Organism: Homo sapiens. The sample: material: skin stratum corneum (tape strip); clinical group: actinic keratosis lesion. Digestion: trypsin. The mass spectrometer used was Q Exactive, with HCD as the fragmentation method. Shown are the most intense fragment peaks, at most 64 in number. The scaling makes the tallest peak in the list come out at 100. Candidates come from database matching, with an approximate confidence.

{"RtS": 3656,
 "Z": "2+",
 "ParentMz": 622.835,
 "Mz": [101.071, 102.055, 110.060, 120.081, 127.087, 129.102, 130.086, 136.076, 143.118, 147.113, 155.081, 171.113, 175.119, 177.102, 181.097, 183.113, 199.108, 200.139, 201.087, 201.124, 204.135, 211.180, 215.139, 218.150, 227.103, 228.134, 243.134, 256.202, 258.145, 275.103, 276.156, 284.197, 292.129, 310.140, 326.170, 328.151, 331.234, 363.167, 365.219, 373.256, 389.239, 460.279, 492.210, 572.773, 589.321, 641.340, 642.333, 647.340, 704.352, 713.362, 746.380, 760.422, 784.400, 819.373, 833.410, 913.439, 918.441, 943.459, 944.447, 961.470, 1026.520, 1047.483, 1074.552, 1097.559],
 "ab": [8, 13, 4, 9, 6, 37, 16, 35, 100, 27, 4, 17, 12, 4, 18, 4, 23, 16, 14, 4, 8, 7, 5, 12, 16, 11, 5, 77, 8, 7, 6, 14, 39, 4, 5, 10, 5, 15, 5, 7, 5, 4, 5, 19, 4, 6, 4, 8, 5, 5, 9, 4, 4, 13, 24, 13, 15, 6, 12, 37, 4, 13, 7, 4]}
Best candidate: (cam)-LLQSGNSDVVR, more likely than not, 80%
Precursor neutral mass: 1243.655 Da
Peak annotations: 101.071 -> imm. Q, 143.118 -> a1+, 171.113 -> b1+, 175.119 -> y1+, 256.202 -> a2+, 284.197 -> b2+, 373.256 -> y3+, 746.380 -> y7+, 833.410 -> y8+, 943.459 -> y9-H2O+, 944.447 -> y9-NH3+, 961.470 -> y9+, 1074.552 -> y10+